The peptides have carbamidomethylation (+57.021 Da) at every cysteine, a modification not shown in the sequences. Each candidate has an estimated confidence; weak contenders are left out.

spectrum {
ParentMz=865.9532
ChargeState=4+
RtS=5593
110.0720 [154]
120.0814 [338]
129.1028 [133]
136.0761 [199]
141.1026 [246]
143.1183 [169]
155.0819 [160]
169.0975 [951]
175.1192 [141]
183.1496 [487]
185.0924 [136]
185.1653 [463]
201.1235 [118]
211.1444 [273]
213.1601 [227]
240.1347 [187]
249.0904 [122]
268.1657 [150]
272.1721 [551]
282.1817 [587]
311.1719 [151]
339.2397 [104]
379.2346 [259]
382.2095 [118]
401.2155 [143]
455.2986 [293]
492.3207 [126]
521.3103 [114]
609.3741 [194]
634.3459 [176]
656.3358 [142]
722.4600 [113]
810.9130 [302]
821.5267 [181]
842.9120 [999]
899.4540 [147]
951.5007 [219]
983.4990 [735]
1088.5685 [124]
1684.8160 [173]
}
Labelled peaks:
- y1, 175.12
- y2, 272.17
- y3, 401.22
- y15, 1684.82
- y15^2+, 842.91
- y16^2+, 899.45
- y18^2+, 983.50
- y20^2+, 1088.57
- b2, 213.16
- b3, 455.30
- b5, 609.37
- b6, 722.46
- b7, 821.53
- y15-CH4SO^2+, 810.91
- y18-CH4SO^2+, 951.50
- b11-H2O^2+, 634.35
- a2, 185.17
- internal PA-CO, 141.10
- internal GP, 155.08
- internal PA, 169.10
- internal PL-CO, 183.15
- internal SP, 185.09
- internal PL, 211.14
- internal PAA, 240.13
- internal M[+15.9949]T, 249.09
- internal GPL, 268.17
- internal LPA, 282.18
- internal PAAA, 311.17
- internal PLPA, 379.23
- internal PAAAA, 382.21
- internal PLPAL, 492.32
- internal PALPAA, 521.31
- H immonium, 110.07
- F immonium, 120.08
Peptide: VLK[+114.0429]GPLVM[+15.9949]TESPLPALPAAAATFLM[+15.9949]EQHEPR
Chance of being right: 90%
Chemical formula: C154H250N40O46S2
Error: -1.7 ppm
Share of listed intensity explained: 92%
Bond coverage: 12 of 30
Protein: BBSome complex member BBS1 (BBS1, Q8NFJ9)
Position in protein: 70-100
Organism: Homo sapiens
Neutral mass: 3459.784 Da

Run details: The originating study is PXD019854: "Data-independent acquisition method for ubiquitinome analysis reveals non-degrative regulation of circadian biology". Sampled organism(s): Homo sapiens. Experimental condition: strain: U2OS; material: cells; treatment: MG132 (proteasome inhibitor); dose: 10 µM; time: 4 h; medium: DMEM with 10% fetal bovine serum; extract: diGly (K-ε-GG) antibody enrichment; fraction: pool P1. Digestion was done with trypsin. Measured on Q Exactive (HCD).